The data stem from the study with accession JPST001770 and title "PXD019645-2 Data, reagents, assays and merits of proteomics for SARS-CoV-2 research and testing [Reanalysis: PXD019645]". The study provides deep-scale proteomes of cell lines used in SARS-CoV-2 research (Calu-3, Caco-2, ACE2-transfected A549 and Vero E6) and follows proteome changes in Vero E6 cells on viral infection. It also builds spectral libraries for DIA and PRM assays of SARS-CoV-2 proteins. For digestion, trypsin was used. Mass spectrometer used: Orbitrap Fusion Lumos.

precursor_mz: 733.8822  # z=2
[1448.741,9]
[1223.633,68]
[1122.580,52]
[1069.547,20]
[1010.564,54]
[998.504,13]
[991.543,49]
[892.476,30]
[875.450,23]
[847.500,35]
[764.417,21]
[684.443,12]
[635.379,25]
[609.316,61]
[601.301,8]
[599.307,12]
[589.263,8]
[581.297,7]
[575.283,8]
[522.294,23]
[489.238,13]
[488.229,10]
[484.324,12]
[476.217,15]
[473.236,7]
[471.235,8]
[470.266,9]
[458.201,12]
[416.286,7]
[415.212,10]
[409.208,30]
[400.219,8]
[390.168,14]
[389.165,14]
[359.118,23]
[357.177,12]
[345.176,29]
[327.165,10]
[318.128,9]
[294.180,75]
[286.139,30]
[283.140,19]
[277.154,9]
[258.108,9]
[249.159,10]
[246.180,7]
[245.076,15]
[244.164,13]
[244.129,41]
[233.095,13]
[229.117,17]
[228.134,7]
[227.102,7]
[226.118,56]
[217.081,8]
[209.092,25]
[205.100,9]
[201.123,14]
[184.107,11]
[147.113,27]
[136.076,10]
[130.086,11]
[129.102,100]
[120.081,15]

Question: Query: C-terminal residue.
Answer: Lysine, K.

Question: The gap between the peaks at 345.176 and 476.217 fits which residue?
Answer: The gap comes to 131.041. The residue that fits is methionine (M), residue mass 131.040.

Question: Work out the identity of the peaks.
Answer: 147.11 = y1 +K; 294.18 = y2 +F; 409.21 = y3 +D; 522.29 = y4 +L; 635.38 = y5 +L; 764.42 = y6 +E; 892.48 = y7 +Q; 991.54 = y8 +V; 1122.58 = y9 +M; 1223.63 = y10 +T; 244.13 = b2 +DK; 345.18 = b3 +T; 476.22 = b4 +M; 575.28 = b5 +V; 473.24 = b8²⁺ +QEL; 129.10 = y1-H2O; 130.09 = y1-NH3; 277.15 = y2-NH3; 875.45 = y7-NH3; 226.12 = b2-H2O; 227.10 = b2-NH3; 327.17 = b3-H2O; 458.20 = b4-H2O; 201.12 = int. LD-CO; 205.10 = int. TM-CO; 228.13 = int. VQ; 229.12 = int. LD; 233.10 = int. TM; 258.11 = int. QE; 357.18 = int. VQE; 120.08 = immonium F

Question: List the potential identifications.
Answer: DKTMVQELLDFK, 99%

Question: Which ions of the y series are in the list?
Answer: y1, y2, y3, y4, y5, y6, y7, y8, y9 and y10.